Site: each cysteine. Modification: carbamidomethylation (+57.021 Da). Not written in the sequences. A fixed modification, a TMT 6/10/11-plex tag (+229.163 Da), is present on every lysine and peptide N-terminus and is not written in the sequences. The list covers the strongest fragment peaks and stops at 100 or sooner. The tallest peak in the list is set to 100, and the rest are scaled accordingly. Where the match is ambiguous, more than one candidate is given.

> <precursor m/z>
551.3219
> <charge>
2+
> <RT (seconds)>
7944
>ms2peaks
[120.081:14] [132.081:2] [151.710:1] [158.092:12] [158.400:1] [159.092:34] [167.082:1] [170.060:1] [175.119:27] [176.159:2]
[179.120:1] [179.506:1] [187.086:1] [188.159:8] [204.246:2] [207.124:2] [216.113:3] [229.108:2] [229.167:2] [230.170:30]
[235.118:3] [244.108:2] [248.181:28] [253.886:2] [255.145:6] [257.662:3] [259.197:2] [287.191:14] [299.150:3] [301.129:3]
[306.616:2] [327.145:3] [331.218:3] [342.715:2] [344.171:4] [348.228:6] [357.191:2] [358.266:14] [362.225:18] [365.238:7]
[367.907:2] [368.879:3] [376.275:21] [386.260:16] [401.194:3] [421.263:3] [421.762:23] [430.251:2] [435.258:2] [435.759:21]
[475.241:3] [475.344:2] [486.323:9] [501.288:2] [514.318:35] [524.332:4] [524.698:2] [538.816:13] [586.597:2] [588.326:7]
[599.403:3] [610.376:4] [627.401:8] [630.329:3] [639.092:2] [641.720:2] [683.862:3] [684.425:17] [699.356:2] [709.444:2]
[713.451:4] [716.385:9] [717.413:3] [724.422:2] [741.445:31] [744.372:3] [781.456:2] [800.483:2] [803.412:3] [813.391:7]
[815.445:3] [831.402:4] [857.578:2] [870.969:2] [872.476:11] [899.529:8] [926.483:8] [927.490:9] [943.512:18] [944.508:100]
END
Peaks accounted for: 158.092 is y1-NH3, 159.092 is imm W, 175.119 is y1, 230.170 is whole tag, 259.197 is a1, 287.191 is b1, 301.129 is internal-GGW, 344.171 is y2-NH3, 358.266 is a2, 386.260 is b2, 401.194 is y3-NH3, 475.241 is y4, 486.323 is a3, 514.318 is b3, 588.326 is y5, 599.403 is a4, 610.376 is b4-NH3, 627.401 is b4, 684.425 is b5, 699.356 is y6-NH3, 713.451 is a6, 716.385 is y6, 724.422 is b6-NH3, 741.445 is b6, 815.445 is y7
Proposed sequence: GVQLGGWR
Reliability: 99%
Molecular formula: C47[13C]4H81N14[15N]O12
Monoisotopic mass: 1100.6294 Da
Mass error: -0.1 ppm
Matched intensity: 41%
Cleavages seen: 7 of 7
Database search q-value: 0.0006
Species: Homo sapiens
Residues whose order the peaks leave open: none

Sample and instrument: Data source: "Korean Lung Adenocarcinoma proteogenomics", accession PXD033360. Species: Homo sapiens. Sample details: material: lung tissue; clinical group: never-smoker lung adenocarcinoma without EGFR or ALK alteration; extract: tryptic peptides, high-pH reversed-phase fraction, global proteome; fraction: 9. Cleaved with trypsin. The peptide ions were fragmented by HCD; the mass spectrometer was Q Exactive.